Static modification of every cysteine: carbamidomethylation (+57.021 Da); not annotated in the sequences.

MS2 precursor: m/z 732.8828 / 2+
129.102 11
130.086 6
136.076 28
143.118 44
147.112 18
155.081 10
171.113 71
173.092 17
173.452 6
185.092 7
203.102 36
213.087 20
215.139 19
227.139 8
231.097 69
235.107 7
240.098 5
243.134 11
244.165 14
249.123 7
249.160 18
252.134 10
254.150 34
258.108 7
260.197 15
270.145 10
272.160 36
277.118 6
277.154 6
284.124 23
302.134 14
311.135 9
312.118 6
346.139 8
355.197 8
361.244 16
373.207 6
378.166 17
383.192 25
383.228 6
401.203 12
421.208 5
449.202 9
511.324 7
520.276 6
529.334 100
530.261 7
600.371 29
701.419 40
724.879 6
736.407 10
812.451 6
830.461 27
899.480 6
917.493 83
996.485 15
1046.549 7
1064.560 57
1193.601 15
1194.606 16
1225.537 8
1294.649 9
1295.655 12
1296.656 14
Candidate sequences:
  VATEFSETAPATLK: very high
Calculated monoisotopic mass: 1463.7508 Da; Precursor mass error: +0.2 ppm; Explained intensity: 85%; Bond coverage: 11 of 13; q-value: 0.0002; Protein: Phosphoglycerate kinase (pgk, Q8XD03); Residues: 259-272
Annotated peaks: 529.334 y5; 917.493 y9; 171.113 b2; 231.097 int TE; 1064.560 y10; 143.118 a2; 701.419 y7; 203.102 int TE-CO; 272.160 b3; 254.150 b3-H2O; 600.371 y6; 830.461 y8; 383.192 b4-H2O; 284.124 int ATE-H2O; 213.087 int TE-H2O; 215.139 int TL; 147.112 y1; 378.166 int TEF; 173.092 int AT; 1194.606 y11 isotope; 361.244 y3; 1193.601 y11; 260.197 y2; 1296.656 y12 2nd isotope; 244.165 a3; 302.134 int ATE; 1295.655 y12 isotope; 401.203 b4; 129.102 y1-H2O; 270.145 int TAP; 155.081 int AT-H2O; 252.134 int TAP-H2O; 1294.649 y12; 449.202 int ATEF; 1046.549 y10-H2O; 511.324 y5-H2O; 249.123 int EF-CO; 530.261 b5-H2O; 235.107 int FS; 277.118 int EF; 130.086 y1-NH3; 812.451 y8-H2O; 383.228 int PATL; 899.480 y9-H2O; 373.207 a4

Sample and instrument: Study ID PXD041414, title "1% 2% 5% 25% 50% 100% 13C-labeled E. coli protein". Species sampled: Escherichia coli. Proteolysis: trypsin. Instrument: Orbitrap Fusion (fragmentation by HCD).